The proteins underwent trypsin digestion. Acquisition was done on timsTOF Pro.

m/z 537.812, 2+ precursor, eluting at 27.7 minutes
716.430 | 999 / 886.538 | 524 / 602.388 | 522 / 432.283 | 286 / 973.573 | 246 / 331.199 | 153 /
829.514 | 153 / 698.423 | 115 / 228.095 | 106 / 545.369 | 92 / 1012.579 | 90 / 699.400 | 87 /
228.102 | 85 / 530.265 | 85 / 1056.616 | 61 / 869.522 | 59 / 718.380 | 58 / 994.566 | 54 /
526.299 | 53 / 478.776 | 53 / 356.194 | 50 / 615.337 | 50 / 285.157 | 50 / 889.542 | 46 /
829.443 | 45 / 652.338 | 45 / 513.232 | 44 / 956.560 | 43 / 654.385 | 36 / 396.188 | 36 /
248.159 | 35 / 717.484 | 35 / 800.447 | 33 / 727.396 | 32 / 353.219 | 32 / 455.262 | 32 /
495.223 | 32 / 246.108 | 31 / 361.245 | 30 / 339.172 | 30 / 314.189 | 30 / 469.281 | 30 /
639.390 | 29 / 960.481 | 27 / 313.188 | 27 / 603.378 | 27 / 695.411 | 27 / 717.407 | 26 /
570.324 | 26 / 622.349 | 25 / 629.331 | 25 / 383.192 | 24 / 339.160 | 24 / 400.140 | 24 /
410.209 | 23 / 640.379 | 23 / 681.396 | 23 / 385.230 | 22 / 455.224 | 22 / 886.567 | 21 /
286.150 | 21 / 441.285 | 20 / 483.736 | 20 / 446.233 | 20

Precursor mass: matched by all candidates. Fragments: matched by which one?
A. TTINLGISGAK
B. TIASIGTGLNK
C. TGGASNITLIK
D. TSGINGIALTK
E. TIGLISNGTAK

Candidate D, TSGINGIALTK. Count of matched b and y ions: 2 for A, 1 for B, 1 for C, 11 for D and 2 for E.

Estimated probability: 0.99
Peak identities: {"b3-H2O": 228.095, "b3": 246.108, "y2": 248.159, "internal-GIN": 285.157, "internal-NGIA": 356.194, "y3": 361.245, "y4": 432.283, "b5-H2O": 455.224, "y10-NH3++": 478.776, "b6-NH3": 513.232, "b6": 530.265, "y5": 545.369, "y6": 602.388, "y7-H2O": 698.423, "y7-NH3": 699.400, "y7": 716.430, "y8": 829.514, "y9-NH3": 869.522, "y9": 886.538, "y10": 973.573}